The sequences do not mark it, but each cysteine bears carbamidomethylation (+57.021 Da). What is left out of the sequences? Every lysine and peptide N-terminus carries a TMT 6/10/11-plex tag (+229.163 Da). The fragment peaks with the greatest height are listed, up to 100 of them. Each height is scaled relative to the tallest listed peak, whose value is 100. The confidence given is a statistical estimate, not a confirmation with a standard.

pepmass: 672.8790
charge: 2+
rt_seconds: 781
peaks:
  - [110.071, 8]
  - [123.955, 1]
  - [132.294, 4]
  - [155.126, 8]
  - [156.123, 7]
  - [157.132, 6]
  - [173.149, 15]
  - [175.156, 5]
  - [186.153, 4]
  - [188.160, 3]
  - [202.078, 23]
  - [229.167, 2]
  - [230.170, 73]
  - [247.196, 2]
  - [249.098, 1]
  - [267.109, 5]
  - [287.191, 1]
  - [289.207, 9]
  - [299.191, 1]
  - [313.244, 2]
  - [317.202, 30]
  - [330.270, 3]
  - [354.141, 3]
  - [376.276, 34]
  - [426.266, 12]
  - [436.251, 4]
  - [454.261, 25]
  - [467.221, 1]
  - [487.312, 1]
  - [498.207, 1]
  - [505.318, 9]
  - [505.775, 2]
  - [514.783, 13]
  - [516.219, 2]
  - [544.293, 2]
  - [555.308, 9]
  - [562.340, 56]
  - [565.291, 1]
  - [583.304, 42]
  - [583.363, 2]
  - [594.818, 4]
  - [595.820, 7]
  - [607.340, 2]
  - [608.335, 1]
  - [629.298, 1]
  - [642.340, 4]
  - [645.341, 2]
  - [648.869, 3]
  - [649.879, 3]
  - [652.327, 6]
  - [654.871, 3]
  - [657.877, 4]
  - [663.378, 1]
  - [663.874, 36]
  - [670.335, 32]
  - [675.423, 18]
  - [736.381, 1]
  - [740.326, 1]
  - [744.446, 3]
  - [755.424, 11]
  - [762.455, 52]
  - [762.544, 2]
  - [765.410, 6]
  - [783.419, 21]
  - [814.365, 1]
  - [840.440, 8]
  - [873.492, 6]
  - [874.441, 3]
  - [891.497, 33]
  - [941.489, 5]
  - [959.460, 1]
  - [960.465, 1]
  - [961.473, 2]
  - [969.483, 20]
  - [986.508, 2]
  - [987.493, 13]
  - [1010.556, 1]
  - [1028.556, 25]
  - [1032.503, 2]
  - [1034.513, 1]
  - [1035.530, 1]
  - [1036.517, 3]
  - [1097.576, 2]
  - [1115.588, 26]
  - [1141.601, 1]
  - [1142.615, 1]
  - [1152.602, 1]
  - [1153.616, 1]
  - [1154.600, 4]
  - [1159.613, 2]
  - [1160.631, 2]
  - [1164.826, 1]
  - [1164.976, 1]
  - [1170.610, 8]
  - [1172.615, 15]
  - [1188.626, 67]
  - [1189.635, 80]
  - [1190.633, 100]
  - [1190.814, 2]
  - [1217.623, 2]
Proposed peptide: SHESIGEK
Conf.: 0.99
Modifications: only the fixed ones | Calculated monoisotopic mass: 1343.7451 Da | Precursor error: -1.2 ppm | Bonds covered: 7 of 7 | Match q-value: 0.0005 | Precursor neutral mass: 1343.743 Da
Marked peaks: {"376.276": "y1", "505.318": "y2", "562.340": "y3", "675.423": "y4", "762.455": "y5", "891.497": "y6", "1028.556": "y7", "514.783": "y7++", "317.202": "b1", "454.261": "b2", "583.304": "b3", "670.335": "b4", "783.419": "b5", "840.440": "b6", "969.483": "b7", "487.312": "y2-H2O", "744.446": "y5-H2O", "873.492": "y6-H2O", "1010.556": "y7-H2O", "505.775": "y7-H2O++", "436.251": "b2-H2O", "565.291": "b3-H2O", "652.327": "b4-H2O", "765.410": "b5-H2O", "289.207": "a1", "426.266": "a2", "555.308": "a3", "642.340": "a4", "755.424": "a5", "941.489": "a7", "663.874": "parent-H2O++", "249.098": "internal HE-H2O", "267.109": "internal HE", "354.141": "internal HES", "467.221": "internal HESI", "110.071": "immonium H", "230.170": "cleaved tag"}

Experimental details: The sample material stems from Chryseobacterium sp. P567. Conditions of this sample: strain: WX1; material: cells; time: 24 h; medium: doxycycline degradation medium. The enzyme used for digestion was trypsin. Instrument and fragmentation method: Orbitrap Exploris 480, HCD.